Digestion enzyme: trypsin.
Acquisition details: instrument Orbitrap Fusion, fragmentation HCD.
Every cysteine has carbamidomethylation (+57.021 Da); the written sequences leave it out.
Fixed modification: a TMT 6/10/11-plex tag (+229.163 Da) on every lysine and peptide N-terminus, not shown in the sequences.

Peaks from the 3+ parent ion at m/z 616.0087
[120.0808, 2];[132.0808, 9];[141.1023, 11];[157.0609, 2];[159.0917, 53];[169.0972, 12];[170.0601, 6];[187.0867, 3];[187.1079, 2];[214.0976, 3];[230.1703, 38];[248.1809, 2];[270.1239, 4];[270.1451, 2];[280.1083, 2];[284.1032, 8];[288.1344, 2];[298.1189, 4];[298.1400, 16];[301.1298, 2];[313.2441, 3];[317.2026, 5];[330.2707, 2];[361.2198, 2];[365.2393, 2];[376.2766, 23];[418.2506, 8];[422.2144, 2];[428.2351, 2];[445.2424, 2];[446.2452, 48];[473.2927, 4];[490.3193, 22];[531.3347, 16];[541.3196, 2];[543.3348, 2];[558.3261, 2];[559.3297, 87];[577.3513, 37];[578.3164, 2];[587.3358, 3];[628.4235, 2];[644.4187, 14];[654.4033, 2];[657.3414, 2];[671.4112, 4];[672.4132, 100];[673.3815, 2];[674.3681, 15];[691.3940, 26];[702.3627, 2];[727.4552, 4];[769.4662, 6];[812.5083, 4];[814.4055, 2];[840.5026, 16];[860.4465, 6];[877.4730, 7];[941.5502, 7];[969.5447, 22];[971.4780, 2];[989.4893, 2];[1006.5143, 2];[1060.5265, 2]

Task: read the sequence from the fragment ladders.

Given a precursor m/z of 616.0087 and a charge of 3+, the neutral mass equals 1845.004 Da.

y ladder, starting at 19.018 for water plus a proton, read from the C-terminus:
y1 376.2766: +357.2588 = K(+229.16)
y2 490.3193: +114.0427 = N
y3 577.3513: +87.0320 = S
y4 691.3940: +114.0427 = N
y5 877.4730: +186.0790 = W
y6 1006.5143: +129.0413 = E
Last y -> MH+ (whole peptide): 839.50 = residues not identified by this step

b ladder (N-terminus first), start = proton (1.007):
b1 317.2026: +316.1953 = S with the terminal +229.16
b2 446.2452: +129.0426 = E
b3 559.3297: +113.0845 = L/I
b4 672.4132: +113.0835 = L/I
b5 769.4662: +97.0530 = P
b6 840.5026: +71.0364 = A
b7 969.5447: +129.0421 = E

Record: peptide SELLPAEWNSNK, matched; mass 1845.004 Da, calculated. The masses do not tell L from I, so that choice is not read from the ladders.

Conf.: near certain
What each peak is: 672.4132 -> b4; 559.3297 -> b3; 159.0917 -> imm. W; 446.2452 -> b2; 230.1703 -> cleaved tag; 577.3513 -> y3; 691.3940 -> y4; 376.2766 -> y1; 490.3193 -> y2; 969.5447 -> b7; 531.3347 -> a3; 840.5026 -> b6; 298.1400 -> int(PAE); 674.3681 -> y4-NH3; 644.4187 -> a4; 169.0972 -> int(PA); 141.1023 -> int(PA-CO); 418.2506 -> a2; 877.4730 -> y5; 941.5502 -> a7; 860.4465 -> y5-NH3; 769.4662 -> b5; 317.2026 -> b1; 473.2927 -> y2-NH3; 812.5083 -> a6; 989.4893 -> y6-NH3; 654.4033 -> b4-H2O; 673.3815 -> y4-H2O; 301.1298 -> int(WN); 1006.5143 -> y6; 1060.5265 -> y7-NH3; 541.3196 -> b3-H2O; 428.2351 -> b2-H2O